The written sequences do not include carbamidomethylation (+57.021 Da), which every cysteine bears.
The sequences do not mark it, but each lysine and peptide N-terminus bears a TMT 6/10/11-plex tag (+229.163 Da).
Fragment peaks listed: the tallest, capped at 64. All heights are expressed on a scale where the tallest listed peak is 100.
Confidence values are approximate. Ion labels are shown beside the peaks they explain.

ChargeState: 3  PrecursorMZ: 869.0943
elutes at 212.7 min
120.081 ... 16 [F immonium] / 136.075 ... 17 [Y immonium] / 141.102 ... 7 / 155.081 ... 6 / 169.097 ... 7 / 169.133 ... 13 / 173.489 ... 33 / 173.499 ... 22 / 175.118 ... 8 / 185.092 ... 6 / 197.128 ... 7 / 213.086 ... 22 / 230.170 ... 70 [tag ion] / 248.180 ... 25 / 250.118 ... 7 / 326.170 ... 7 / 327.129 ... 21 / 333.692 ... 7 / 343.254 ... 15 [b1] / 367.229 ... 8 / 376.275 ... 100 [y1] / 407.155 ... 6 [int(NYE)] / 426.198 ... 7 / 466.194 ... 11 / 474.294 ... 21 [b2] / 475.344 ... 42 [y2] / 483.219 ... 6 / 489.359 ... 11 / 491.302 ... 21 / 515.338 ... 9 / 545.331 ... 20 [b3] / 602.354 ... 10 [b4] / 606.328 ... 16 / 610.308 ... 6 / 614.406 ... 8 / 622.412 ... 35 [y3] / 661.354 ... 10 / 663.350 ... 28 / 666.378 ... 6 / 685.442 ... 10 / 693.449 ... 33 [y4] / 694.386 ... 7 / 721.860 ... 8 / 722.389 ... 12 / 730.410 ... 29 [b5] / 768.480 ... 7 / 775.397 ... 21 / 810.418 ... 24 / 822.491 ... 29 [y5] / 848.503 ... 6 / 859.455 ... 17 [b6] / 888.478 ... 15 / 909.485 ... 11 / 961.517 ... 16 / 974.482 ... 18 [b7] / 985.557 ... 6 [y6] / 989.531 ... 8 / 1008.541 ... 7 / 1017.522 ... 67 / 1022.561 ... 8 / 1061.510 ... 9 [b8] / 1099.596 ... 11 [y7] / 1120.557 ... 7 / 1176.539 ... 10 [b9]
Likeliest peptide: LMAGQEDSN(+0.98)GCINYEAFVK (prob. 0.98)
Modifications: deamidation on N9
Chemical formula: C107[13C]8H179N25[15N]2O37S2
Theoretical neutral mass: 2604.2606 Da
Precursor error: +0.2 ppm
Matched intensity: 47%
Bonds covered: 16 of 18
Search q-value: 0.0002
Precursor neutral mass: 2604.261 Da
Stretches of unproven order: G10-I12

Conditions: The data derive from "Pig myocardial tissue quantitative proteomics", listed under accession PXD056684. This sample is of Sus scrofa domesticus origin. Sample conditions: strain: Large White; material: myocardial tissue. Proteolysis was carried out with trypsin. Tandem mass spectra were obtained on Orbitrap Fusion by means of HCD fragmentation.